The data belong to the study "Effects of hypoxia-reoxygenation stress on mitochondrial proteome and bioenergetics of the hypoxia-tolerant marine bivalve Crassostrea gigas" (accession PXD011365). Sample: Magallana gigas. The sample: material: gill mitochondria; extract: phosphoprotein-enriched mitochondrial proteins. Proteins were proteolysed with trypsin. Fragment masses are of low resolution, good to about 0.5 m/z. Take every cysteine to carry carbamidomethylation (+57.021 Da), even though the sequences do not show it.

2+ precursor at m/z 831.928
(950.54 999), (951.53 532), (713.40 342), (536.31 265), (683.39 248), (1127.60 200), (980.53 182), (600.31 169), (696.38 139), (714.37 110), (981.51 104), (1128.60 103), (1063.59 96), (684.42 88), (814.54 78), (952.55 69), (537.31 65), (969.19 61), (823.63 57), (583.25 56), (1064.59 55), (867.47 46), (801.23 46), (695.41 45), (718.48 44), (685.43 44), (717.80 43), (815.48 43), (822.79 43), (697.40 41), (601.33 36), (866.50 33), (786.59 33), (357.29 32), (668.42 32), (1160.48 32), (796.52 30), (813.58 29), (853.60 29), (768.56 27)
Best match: DIQNEIPGLFPYTR
Conf.: confident, 99%
Modifications: none; Calculated mass: 1661.8413 Da; Explained intensity: 86%; Bond coverage: 8 of 13; Observed mass: 1661.841 Da; Stretches of unproven order: D1-I2, N4-E5, P11-R14
Matched peaks: 357.29 -> b3 | 536.31 -> y4 | 537.31 -> y4 isotope | 583.25 -> b5-NH3 | 600.31 -> b5 | 601.33 -> b5 isotope | 683.39 -> y5 | 684.42 -> y5 isotope | 695.41 -> b6-H2O | 696.38 -> b6-NH3 | 697.40 -> b6-NH3 isotope | 713.40 -> b6 | 714.37 -> b6 isotope | 717.80 -> y12++ | 796.52 -> y6 | 853.60 -> y7 | 867.47 -> b8 | 950.54 -> y8 | 951.53 -> y8 isotope | 980.53 -> b9 | 981.51 -> b9 isotope | 1063.59 -> y9 | 1064.59 -> y9 isotope | 1127.60 -> b10 | 1128.60 -> b10 isotope